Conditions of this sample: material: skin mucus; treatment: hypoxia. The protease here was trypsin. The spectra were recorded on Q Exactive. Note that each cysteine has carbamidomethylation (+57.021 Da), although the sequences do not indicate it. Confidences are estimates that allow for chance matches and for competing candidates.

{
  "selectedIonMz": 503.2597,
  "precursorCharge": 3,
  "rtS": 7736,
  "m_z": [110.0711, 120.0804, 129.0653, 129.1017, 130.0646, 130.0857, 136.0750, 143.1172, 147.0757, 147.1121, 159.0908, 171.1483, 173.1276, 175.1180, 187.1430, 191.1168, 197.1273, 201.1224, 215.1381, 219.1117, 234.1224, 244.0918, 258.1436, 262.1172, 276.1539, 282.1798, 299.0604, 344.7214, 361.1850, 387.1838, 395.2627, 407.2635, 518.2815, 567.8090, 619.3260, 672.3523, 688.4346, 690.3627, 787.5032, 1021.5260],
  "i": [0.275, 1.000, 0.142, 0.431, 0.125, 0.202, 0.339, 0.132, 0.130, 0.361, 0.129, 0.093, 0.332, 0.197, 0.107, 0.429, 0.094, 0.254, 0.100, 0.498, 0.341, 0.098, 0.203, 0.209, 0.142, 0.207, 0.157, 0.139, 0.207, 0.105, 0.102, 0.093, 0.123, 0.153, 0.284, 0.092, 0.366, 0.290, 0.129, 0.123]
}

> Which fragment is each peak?
120.08 (imm. F); 129.10 (y1-H2O); 130.09 (y1-NH3); 147.11 (y1); 234.12 (a2); 258.14 (y2-H2O); 262.12 (b2); 276.15 (y2); 361.19 (b3); 387.18 (y3-H2O); 518.28 (y4); 619.33 (y5); 672.35 (y6-H2O); 690.36 (y6)

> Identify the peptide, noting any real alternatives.
NFVTDQLATLEEK
Assignment confidence: confident

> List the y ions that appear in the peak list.
y1, y2, y4, y5 and y6.